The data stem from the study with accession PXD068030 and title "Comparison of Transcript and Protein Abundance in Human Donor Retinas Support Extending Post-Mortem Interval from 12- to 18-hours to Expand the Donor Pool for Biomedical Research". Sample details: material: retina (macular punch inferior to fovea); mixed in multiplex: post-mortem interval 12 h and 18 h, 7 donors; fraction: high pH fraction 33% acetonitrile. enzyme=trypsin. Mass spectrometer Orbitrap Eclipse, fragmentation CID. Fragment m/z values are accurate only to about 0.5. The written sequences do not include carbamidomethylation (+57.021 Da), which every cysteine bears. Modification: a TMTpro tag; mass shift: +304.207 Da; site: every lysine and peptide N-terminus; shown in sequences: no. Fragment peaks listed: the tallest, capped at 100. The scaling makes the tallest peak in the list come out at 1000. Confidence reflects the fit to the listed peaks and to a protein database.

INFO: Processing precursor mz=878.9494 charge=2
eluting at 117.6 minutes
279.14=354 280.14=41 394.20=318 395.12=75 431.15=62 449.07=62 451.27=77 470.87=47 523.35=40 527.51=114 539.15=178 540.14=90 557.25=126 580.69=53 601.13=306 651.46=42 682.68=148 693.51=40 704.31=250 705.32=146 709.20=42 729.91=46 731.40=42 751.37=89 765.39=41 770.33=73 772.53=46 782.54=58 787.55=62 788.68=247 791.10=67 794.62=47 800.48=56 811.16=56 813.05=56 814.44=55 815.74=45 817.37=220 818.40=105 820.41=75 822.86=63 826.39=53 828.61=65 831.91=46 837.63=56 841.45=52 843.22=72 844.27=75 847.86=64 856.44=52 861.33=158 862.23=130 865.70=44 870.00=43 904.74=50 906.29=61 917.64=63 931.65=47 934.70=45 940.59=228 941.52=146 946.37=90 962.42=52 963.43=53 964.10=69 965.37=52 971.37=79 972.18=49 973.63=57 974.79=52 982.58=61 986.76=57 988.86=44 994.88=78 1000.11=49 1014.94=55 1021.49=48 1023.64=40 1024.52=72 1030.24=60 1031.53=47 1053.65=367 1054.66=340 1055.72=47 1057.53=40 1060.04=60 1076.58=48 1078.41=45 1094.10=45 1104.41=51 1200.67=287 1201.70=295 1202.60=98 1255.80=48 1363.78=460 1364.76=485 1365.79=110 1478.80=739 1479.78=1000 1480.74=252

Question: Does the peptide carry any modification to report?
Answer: No, none to report.

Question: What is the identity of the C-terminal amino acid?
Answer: Residue: tyrosine (Y).

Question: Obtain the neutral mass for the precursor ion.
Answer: A neutral mass of 1755.884 Da follows from (m/z − 1.00728) × 2.

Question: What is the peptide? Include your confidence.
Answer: AFGFNVLFYDPY
Probability correct: 0.99

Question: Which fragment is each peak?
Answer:
279.14  y2
394.20  y3
395.12  y3+i
523.35  b2
539.15  y4-H2O
557.25  y4
704.31  y5
705.32  y5+i
817.37  y6
818.40  y6+i
841.45  b5
870.00  parent-H2O(2+)
940.59  b6
941.52  b6+i
1053.65  b7
1200.67  b8
1363.78  b9
1478.80  b10

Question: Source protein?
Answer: C-terminal-binding protein 1 (CTBP1, Q13363), residues 195 to 206.

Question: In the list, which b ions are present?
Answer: b2, b5, b6, b7, b8, b9 and b10.

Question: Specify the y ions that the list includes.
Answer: y2, y3, y4, y5 and y6.